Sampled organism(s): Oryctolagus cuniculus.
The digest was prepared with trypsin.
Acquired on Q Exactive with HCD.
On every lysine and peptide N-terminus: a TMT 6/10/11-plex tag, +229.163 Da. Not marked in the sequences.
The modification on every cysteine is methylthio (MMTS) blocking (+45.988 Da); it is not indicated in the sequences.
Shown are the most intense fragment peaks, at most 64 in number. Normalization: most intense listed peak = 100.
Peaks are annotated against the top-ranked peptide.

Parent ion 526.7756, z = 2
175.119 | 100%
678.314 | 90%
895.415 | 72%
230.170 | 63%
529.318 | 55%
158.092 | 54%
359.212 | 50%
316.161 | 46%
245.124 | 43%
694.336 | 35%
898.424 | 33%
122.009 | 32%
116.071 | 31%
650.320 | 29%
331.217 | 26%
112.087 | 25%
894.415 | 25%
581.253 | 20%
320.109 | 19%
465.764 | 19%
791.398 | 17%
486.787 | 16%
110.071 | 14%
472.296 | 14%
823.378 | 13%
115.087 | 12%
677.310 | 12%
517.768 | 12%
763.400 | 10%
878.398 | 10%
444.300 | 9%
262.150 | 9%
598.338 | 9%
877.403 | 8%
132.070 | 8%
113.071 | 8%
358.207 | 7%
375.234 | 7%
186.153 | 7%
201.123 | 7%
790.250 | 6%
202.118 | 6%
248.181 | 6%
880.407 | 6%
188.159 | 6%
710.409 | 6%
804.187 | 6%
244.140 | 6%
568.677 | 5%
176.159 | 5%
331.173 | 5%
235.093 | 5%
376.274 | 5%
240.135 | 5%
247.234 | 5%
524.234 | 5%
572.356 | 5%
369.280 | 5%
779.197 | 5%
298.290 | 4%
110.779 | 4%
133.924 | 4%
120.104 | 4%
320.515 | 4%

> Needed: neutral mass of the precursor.
1051.537 Da [(m/z − 1.00728) × 2].

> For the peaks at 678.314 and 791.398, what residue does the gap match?
Delta = 113.084; match: leucine or isoleucine (L/I) (residue mass 113.084).

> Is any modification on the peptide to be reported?
No modification to report.

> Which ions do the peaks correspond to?
  175.119 y1
  678.314 b4
  230.170 intact tag
  529.318 b3
  158.092 y1-NH3
  359.212 b1
  245.124 y2-NH3
  694.336 y6
  650.320 a4
  331.217 a1
  112.087 R-NH3 immonium
  581.253 y5
  320.109 int. LGC
  791.398 b5
  472.296 b2
  677.310 y6-NH3
  517.768 p-H2O(2+)
  763.400 a5
  444.300 a2
  262.150 y2
  358.207 y3-NH3
  375.234 y3
  201.123 int. LS
  244.140 y2-H2O
  524.234 y4

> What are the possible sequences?
ELGCLSR
Chance of being right: 0.99

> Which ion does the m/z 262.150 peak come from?
The ion observed at m/z 262.150 is y2. It represents the last 2 residues (SR), charge 1+.

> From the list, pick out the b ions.
b1, b2, b3, b4 and b5.